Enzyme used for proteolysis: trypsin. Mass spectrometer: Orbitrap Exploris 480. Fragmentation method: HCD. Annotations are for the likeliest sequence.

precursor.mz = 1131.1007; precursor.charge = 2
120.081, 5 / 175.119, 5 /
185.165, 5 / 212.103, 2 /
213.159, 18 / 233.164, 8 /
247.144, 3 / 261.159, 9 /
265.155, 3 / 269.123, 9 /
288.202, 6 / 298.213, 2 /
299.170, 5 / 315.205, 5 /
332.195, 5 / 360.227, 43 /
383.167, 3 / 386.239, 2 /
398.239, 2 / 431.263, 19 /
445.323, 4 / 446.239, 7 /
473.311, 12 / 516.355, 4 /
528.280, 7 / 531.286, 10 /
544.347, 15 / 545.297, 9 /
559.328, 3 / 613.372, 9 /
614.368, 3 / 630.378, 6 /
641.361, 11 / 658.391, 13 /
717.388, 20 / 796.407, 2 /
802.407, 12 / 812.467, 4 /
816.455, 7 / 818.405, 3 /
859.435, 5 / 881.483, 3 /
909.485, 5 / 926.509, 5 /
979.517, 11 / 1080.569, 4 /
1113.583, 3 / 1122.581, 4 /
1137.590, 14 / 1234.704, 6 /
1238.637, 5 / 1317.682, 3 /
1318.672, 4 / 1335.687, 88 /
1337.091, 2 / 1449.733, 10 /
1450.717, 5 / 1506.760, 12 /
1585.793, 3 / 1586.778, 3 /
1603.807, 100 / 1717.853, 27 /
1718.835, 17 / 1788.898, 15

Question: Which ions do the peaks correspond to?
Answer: y1 +R at 175.119, y2 +I at 288.202, y4 +NE at 531.286, y6 +SV at 717.388, y7 +V at 816.455, y8 +Y at 979.517, y9 +T at 1080.569, y10 +G at 1137.590, y11 +T at 1238.637, y12 +P at 1335.687, y13 +N at 1449.733, y14 +G at 1506.760, y15 +P at 1603.807, y15^2+ at 802.407, y16 +N at 1717.853, y16^2+ at 859.435, y17 +A at 1788.898, b2 +IV at 213.159, b3 +F at 360.227, b4 +I at 473.311, b5 +A at 544.347, b6 +N at 658.391, b8 +PG at 812.467, b9 +N at 926.509, y12-H2O at 1317.682, y12-NH3 at 1318.672, y15-H2O at 1585.793, y15-NH3 at 1586.778, b6-NH3 at 641.361, b9-NH3 at 909.485, a2 at 185.165, a5 at 516.355, parent-NH3^2+ at 1122.581, NP internal at 212.103, FI-CO internal at 233.164, VF internal at 247.144, FI internal at 261.159, NPG internal at 269.123, IAN internal at 299.170, FIA internal at 332.195, NPGN internal at 383.167, VFIA internal at 431.263, FIAN internal at 446.239, immonium F at 120.081

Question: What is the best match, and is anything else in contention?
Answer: {"IVFIANPGNPTGTYVSVNEIR": "99%"}

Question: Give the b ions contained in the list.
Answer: b2, b3, b4, b5, b6, b8 and b9.

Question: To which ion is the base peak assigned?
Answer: m/z 1603.807 represents y15, namely the last 15 residues (PGNPTGTYVSVNEIR), charge 1+.

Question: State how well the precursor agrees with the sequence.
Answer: Taking 1131.0999 as the calculated m/z, the error equals +0.7 ppm.

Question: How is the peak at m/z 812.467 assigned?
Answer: m/z 812.467 is due to b8, that is, the first 8 residues (IVFIANPG), charge 1+.